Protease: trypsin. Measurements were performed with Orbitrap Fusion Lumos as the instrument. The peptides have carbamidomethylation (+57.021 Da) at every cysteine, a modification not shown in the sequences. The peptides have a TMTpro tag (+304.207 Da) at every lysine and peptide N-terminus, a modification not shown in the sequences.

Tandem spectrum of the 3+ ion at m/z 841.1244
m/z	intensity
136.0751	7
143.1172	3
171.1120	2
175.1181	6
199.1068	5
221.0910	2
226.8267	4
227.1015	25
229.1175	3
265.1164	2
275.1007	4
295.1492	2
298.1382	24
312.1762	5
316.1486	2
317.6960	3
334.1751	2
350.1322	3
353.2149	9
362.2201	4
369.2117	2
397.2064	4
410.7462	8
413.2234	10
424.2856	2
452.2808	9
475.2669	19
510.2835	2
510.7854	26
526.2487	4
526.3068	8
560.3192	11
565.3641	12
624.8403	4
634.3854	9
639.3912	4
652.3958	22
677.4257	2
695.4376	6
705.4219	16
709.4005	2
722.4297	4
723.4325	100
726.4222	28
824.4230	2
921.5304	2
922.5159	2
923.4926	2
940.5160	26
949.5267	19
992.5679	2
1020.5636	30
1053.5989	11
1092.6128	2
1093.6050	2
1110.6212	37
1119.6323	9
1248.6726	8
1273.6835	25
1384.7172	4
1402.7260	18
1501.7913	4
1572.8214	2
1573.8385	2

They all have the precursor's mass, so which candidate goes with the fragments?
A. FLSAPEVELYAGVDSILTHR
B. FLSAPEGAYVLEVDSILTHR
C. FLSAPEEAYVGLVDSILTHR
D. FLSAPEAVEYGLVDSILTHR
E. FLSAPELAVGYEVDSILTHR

D, sequence FLSAPEAVEYGLVDSILTHR. The matched b and y ions number 13 for A, 13 for B, 15 for C, 21 for D and 13 for E.

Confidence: confident
Assigned peaks: y1 at 175.1181, y2 at 312.1762, y3 at 413.2234, y4 at 526.3068, y5 at 639.3912, y6 at 726.4222, y8 at 940.5160, y9 at 1053.5989, y10 at 1110.6212, y11 at 1273.6835, y12 at 1402.7260, y13 at 1501.7913, y14 at 1572.8214, b1 at 452.2808, b2 at 565.3641, b3 at 652.3958, b4 at 723.4325, b6 at 949.5267, b7 at 1020.5636, b8 at 1119.6323, b9 at 1248.6726, y2-NH3 at 295.1492, y6-NH3 at 709.4005, y7-NH3 at 824.4230, y8-NH3 at 923.4926, y10-H2O at 1092.6128, y12-H2O at 1384.7172, b3-H2O at 634.3854, b4-H2O at 705.4219, a1 at 424.2856, a4 at 695.4376, a6 at 921.5304, a7 at 992.5679, int. AV-CO at 143.1172, int. AV at 171.1120, int. PE-CO at 199.1068, int. YG at 221.0910, int. PE at 227.1015, int. VE at 229.1175, int. APE at 298.1382, int. DSI at 316.1486, int. YGL at 334.1751, int. EYG at 350.1322, int. LSAP at 369.2117, int. PEAV at 397.2064, int. PEAVE at 526.2487, immonium Y at 136.0751